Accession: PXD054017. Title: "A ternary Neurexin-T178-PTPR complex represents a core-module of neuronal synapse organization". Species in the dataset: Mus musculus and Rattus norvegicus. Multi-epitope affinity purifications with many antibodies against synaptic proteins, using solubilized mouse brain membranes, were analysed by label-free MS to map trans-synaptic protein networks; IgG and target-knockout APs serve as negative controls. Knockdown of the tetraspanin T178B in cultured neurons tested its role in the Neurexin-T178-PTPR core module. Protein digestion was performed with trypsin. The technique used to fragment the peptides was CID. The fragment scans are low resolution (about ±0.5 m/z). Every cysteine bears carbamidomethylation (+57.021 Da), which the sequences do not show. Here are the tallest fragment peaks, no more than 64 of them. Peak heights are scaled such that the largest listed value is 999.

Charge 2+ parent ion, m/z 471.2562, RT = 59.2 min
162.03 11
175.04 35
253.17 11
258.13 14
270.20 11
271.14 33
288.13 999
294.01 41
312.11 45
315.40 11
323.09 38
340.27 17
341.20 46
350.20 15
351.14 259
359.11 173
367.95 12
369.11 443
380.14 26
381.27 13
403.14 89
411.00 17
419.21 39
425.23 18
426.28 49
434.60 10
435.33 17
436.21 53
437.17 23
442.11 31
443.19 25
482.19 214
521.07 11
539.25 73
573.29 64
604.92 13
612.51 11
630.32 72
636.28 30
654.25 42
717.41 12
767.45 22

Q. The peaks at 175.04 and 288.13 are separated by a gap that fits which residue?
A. The two peaks differ by 113.09; this matches leucine or isoleucine (L/I), residue mass 113.08.

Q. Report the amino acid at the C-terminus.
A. Residue: arginine (R).

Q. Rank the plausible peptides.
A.
1. (pyro)-QLSGLGDLR (99%)

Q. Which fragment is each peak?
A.
175.04 y1
271.14 y2-NH3
288.13 y2
294.01 b3-H2O
312.11 b3
341.20 a4
351.14 b4-H2O
359.11 y7²⁺
369.11 b4
403.14 y3
442.11 y4-H2O
482.19 b5
539.25 b6
573.29 y5
630.32 y6
636.28 b7-H2O
654.25 b7
767.45 b8